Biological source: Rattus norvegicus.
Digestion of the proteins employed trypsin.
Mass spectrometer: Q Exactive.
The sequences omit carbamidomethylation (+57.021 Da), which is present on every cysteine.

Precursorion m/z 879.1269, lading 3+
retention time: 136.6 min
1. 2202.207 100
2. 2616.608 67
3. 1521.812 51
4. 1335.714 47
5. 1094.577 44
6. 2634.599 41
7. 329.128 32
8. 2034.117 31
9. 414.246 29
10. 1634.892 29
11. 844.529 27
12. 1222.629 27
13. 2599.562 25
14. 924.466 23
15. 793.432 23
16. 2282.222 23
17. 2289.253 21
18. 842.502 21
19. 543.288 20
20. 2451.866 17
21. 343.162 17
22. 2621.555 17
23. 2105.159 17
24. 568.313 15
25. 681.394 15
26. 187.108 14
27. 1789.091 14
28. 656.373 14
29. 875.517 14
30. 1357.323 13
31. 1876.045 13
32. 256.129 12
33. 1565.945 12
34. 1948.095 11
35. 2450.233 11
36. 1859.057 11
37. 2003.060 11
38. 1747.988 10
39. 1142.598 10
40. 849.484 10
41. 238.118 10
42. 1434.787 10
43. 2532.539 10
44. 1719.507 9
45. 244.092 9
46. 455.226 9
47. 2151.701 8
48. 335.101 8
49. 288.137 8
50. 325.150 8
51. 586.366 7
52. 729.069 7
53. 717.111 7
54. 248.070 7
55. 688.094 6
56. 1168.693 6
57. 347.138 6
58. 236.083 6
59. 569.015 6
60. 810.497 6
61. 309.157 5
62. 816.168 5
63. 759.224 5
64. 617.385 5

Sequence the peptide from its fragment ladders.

In neutral form, the 3+ precursor at m/z 879.1269 has a mass of 2634.359 Da.

Beginning at water plus a proton (19.018), read the y ions from the C-terminus:
y 414.246: +395.228 = a gap that this step does not resolve
y 543.288: +129.042 = E
y 656.373: +113.085 = L/I
y 793.432: +137.059 = H
y 924.466: +131.034 = M
y 1094.577: +170.111 = a gap that may be A + V, or G + L/I (this step gives no order)
y 1222.629: +128.052 = Q
y 1335.714: +113.085 = L/I
y 1434.787: +99.073 = V
y 1521.812: +87.025 = S
y 1634.892: +113.080 = L/I
y 1747.988: +113.096 = L/I
y 1876.045: +128.057 = Q
y 2034.117: +158.072 = a gap that may be A + S, or G + T (this step gives no order)
y 2105.159: +71.042 = A
y 2202.207: +97.048 = P
y 2289.253: +87.046 = S
How far from the last y ion to MH+? 346.11 = a gap that may be C(+57.02) + W (this step gives no order)

b ladder, read from the N-terminal end, beginning with a proton (1.007):
b2 187.108: +186.101 = a gap that may be S + V (this step gives no order)
b3 347.138: +160.030 = C(+57.02)

These singly charged ions give only part of the sequence: <186.101>CSPA<158.072>QLLSVLQ<170.111>MHLE<395.228>. L = Leu or Ile.

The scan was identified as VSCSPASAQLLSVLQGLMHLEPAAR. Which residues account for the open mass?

186.101: VS, 186.100 by calculation
158.072: SA, 158.069 by calculation
170.111: GL, 170.106 by calculation
395.228: PAAR, 395.228 by calculation
Whole peptide: calculated 2634.362 Da, measured 2634.359.

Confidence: confident, 99%
Peak assignments: 187.108 (b2+); 238.118 (internal-SPA-H2O); 248.070 (internal-SC); 256.129 (internal-SPA); 329.128 (b3-H2O+); 335.101 (internal-SCS); 343.162 (internal-SPAS); 347.138 (b3+); 414.246 (y4+); 455.226 (internal-PASAQ); 543.288 (y5+); 568.313 (internal-PASAQL); 656.373 (y6+); 793.432 (y7+); 924.466 (y8+); 1094.577 (y10+); 1222.629 (y11+); 1335.714 (y12+); 1434.787 (y13+); 1521.812 (y14+); 1634.892 (y15+); 1747.988 (y16+); 1876.045 (y17+); 2034.117 (y19+); 2105.159 (y20+); 2202.207 (y21+); 2289.253 (y22+)